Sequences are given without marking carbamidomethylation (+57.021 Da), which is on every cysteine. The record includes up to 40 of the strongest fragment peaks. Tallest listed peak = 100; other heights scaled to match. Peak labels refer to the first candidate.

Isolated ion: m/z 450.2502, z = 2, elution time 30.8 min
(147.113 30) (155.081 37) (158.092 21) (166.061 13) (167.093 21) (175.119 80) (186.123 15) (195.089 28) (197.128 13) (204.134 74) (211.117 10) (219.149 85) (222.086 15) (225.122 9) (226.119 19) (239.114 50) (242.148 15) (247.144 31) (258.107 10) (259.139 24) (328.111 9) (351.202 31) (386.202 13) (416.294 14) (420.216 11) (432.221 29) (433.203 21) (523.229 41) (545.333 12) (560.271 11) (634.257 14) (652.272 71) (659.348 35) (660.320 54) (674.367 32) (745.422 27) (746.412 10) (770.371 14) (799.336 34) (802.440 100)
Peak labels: y1 +K 147.113 | y3 +LR 416.294 | y4 +E 545.333 | y6 +AE 745.422 | y7 +G 802.440 | b2 +PG 155.081 | b3 +A 226.119 | int GAE 258.107
Candidate: PGAEELRK [high]
Modified residues: none
Molecular formula: C38H66N12O13
Share of listed intensity explained: 21%
Bonds covered: 6 of 7
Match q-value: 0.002
Taxon: Rattus norvegicus

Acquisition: The sample under study is from Rattus norvegicus. Sample conditions: strain: Sprague-Dawley; material: liver; treatment: disulfiram; dose: 100 mg/kg body weight; medium: standard diet; time: 12 weeks. The protease used was trypsin. Note that the data were acquired on Q Exactive with HCD fragmentation.